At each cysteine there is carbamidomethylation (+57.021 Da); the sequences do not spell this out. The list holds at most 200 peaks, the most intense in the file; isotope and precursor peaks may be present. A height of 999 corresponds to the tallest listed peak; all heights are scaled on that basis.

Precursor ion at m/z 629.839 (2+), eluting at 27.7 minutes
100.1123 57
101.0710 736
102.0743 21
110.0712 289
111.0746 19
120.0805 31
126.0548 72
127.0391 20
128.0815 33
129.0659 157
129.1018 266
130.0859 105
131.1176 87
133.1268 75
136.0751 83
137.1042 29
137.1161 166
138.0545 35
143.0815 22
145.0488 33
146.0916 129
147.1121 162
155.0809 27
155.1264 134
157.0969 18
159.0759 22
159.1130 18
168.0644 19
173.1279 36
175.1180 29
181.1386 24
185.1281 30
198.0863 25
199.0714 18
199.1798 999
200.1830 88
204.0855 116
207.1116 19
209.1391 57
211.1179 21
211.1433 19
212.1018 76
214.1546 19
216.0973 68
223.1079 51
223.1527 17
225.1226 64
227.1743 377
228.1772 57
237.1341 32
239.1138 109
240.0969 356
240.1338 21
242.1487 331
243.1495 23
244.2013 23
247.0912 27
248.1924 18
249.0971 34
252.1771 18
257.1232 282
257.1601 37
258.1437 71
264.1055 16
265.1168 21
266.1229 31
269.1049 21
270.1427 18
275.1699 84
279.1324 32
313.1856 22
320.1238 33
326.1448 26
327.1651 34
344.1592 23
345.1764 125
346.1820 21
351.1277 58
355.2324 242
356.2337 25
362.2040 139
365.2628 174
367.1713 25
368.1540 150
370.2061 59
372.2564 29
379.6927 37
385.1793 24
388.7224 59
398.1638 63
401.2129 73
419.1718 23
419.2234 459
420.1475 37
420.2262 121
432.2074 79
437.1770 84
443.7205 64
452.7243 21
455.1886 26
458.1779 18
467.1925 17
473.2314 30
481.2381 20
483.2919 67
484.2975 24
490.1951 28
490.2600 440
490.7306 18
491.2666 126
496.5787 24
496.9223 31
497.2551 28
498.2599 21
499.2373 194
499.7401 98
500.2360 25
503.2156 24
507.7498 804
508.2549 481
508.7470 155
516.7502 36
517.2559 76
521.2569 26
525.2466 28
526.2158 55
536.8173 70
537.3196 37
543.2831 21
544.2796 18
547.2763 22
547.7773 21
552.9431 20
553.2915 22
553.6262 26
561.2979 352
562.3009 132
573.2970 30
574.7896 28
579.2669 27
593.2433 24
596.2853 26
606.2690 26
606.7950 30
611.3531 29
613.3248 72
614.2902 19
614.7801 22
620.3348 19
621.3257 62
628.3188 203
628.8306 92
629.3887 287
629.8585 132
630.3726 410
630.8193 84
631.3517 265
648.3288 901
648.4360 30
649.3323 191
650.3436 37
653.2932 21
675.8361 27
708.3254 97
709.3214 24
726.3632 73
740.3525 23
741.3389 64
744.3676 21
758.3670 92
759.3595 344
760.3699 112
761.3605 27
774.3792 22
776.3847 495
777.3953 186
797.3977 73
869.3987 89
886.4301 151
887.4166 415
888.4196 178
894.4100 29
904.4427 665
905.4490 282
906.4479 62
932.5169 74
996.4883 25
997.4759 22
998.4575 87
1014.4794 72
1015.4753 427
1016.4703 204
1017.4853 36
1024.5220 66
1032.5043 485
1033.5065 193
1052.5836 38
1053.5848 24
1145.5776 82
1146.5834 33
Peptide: LLQQQSAAGSQK - 0.99
Modified residues: none | Molecular formula: C52H91N17O19 | Calculated mass: 1257.6677 Da | Intensity explained: 62% | Protein match: CUGBP Elav-like family member 2 (CELF2, O95319) | Position in protein: 406-417 | Residues the ladder does not order: none
Fragment assignments: 199.1798 (a2), 648.3288 (y7), 507.7498 (y10-H2O²⁺), 101.0710 (Imm-Q), 904.4427 (y9), 776.3847 (y8), 1032.5043 (y10), 508.2549 (y10-H2O²⁺ iso1), 419.2234 (y4), 490.2600 (y5), 1015.4753 (y10-NH3), 887.4166 (y9-NH3), 227.1743 (b2), 561.2979 (y6), 759.3595 (y8-NH3), 242.1487 (internal-LQ), 905.4490 (y9 iso1), 257.1232 (internal-QQ), 129.1018 (y1-H2O), 355.2324 (b3), 1016.4703 (y10-NH3 iso1), 1033.5065 (y10 iso1), 649.3323 (y7 iso1), 888.4196 (y9-NH3 iso1), 147.1121 (y1), 129.0659 (internal-AG), 886.4301 (y9-H2O), 362.2040 (y3), 562.3009 (y6 iso1), 491.2666 (y5 iso1), 345.1764 (y3-NH3), 420.2262 (y4 iso1), 760.3699 (y8-NH3 iso1), 130.0859 (y1-NH3), 200.1830 (a2 iso1), 275.1699 (y2), 1145.5776 (y11), 401.2129 (y4-H2O), 258.1437 (y2-NH3), 216.0973 (internal-QS), 483.2919 (b4), 443.7205 (y9-H2O²⁺), 621.3257 (p-NH3²⁺), 906.4479 (y9 iso2), 370.2061 (internal-LQQ), 228.1772 (b2 iso1), 257.1601 (y2-H2O), 379.6927 (y8-H2O²⁺), 516.7502 (y10²⁺), 1146.5834 (y11 iso1), 573.2970 (y11²⁺), 473.2314 (y5-NH3), 611.3531 (b5), 356.2337 (b3 iso1), 198.0863 (internal-QS-H2O), 484.2975 (b4 iso1), 385.1793 (internal-QQQ), 243.1495 (internal-LQ iso1), 159.0759 (internal-SA), 143.0815 (internal-AA), 102.0743 (Imm-Q iso1), 543.2831 (y6-H2O), 452.7243 (y9²⁺), 346.1820 (y3-NH3 iso1), 214.1546 (internal-LQ-CO)

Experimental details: The material is from Homo sapiens. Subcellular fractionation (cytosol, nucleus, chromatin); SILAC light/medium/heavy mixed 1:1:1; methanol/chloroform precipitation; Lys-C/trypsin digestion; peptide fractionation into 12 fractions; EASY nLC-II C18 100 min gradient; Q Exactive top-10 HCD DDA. Fragmentation technique: HCD.